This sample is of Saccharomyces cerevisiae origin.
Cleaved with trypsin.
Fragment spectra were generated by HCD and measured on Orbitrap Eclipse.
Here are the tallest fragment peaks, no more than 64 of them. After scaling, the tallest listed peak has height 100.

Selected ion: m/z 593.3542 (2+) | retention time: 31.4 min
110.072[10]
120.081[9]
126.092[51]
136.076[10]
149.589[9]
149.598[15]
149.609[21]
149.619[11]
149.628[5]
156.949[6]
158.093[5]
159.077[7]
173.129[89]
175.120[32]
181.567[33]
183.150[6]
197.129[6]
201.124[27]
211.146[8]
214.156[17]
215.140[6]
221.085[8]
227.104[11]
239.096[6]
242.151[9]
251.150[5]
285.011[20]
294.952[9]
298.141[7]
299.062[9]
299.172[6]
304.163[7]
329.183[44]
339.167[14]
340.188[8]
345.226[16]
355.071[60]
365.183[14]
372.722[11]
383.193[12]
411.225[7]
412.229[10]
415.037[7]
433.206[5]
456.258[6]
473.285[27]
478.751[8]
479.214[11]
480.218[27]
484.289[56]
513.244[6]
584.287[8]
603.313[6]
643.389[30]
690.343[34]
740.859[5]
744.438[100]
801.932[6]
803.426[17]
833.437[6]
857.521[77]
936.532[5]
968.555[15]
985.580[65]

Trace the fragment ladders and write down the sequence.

Taking the precursor at m/z 593.3542 with its charge of 2+, we get a neutral mass of 1184.694 Da.

Start at 19.018 (water plus a proton) and follow the y series from the C-terminus:
y1 175.120: +156.102 = R
y ion 345.226: +170.106 = a gap consistent with A + V, or G + L/I
y ion 473.285: +128.059 = Q
y ion 643.389: +170.104 = a gap consistent with A + V, or G + L/I
y ion 744.438: +101.049 = T
y ion 857.521: +113.083 = L/I
y ion 985.580: +128.059 = Q
From the last y ion up to MH+: 200.12 = a gap consistent with L/I + S, or T + V

Start at 1.007 (a proton) and follow the b series from the N-terminus:
b2 201.124: +200.117 = a gap consistent with L/I + S, or T + V
b3 329.183: +128.059 = Q

What the steps support is <gap 200.117>QLT<gap 170.104>Q<gap 170.106>R; they leave the rest open. Any L could be I.

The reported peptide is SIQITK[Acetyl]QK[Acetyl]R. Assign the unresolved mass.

SI weighs 200.116, for the gap of 200.117.
K[Acetyl] weighs 170.106, for the gap of 170.104.
K[Acetyl] weighs 170.106, for the gap of 170.106.
Its calculated mass is 1184.688 Da, and the precursor gives 1184.694.

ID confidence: strong
Fragment matches:
  126.092 imm. K(ac)-17
  158.093 y1-17
  173.129 a2
  175.120 y1
  197.129 IT-18 internal
  201.124 b2
  214.156 IQ-28 internal
  215.140 IT internal
  242.151 IQ internal
  299.172 K[Acetyl]Q internal
  329.183 b3
  345.226 y2
  372.722 y5^2+
  456.258 y3-17
  473.285 y3
  484.289 y7-18^2+
  643.389 y4
  744.438 y5
  857.521 y6
  968.555 y7-17
  985.580 y7